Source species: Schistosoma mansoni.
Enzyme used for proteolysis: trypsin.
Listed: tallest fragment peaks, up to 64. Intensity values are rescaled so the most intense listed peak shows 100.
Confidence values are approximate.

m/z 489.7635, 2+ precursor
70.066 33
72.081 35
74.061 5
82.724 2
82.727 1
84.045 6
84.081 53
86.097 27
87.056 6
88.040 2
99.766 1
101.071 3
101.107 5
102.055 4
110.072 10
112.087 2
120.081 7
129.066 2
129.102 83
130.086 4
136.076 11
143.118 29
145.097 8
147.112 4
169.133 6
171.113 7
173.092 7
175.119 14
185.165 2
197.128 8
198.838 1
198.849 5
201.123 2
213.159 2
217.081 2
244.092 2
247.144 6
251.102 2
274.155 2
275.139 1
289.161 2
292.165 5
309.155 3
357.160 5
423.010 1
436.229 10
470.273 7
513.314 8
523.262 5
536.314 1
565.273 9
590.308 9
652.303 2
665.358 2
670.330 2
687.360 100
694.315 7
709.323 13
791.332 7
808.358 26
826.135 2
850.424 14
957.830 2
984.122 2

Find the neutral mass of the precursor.
Neutral mass: 977.512 Da; formula: (m/z − 1.00728) × 2.

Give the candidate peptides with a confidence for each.
KYPVC[+57.0215]VGR (prob. 95%)

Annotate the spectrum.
{"70.066": "Imm-P", "72.081": "Imm-V", "84.081": "Imm-K-NH3", "101.107": "a1", "112.087": "Imm-R-NH3", "136.076": "Imm-Y", "175.119": "y1", "274.155": "b2-H2O", "275.139": "b2-NH3", "292.165": "b2", "357.160": "PVC[+57.0215] internal", "470.273": "b4-H2O", "590.308": "y5", "670.330": "y6-NH3", "687.360": "y6", "850.424": "y7"}

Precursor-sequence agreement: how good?
theoretical_mz=489.7631; error=+0.8 ppm.

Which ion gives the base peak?
The peak at m/z 687.360 is the ion y6, which here means the last 6 residues (PVCVGR), charge 1+.

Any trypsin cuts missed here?
1, located after K1.